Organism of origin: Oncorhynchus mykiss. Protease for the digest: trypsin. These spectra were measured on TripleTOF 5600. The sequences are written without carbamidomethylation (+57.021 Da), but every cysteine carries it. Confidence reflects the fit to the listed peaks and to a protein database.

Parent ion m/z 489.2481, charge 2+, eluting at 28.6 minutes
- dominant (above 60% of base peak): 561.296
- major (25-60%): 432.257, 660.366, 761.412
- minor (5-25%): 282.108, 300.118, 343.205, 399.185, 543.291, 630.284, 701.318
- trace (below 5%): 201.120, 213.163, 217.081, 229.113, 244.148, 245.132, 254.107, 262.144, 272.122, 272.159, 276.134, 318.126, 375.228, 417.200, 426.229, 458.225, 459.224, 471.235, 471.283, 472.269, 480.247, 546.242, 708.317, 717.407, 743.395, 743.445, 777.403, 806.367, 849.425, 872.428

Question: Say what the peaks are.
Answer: 375.228 [y3 +LSR] | 432.257 [y4 +G] | 561.296 [y5 +E] | 660.366 [y6 +V] | 761.412 [y7 +T] | 217.081 [b2 +DT] | 318.126 [b3 +T] | 417.200 [b4 +V] | 546.242 [b5 +E] | 543.291 [y5-H2O] | 743.395 [y7-H2O] | 300.118 [b3-H2O] | 399.185 [b4-H2O] | 480.247 [prec-H2O 2+]

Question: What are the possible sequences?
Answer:
#1 DTTVEGLSR	0.99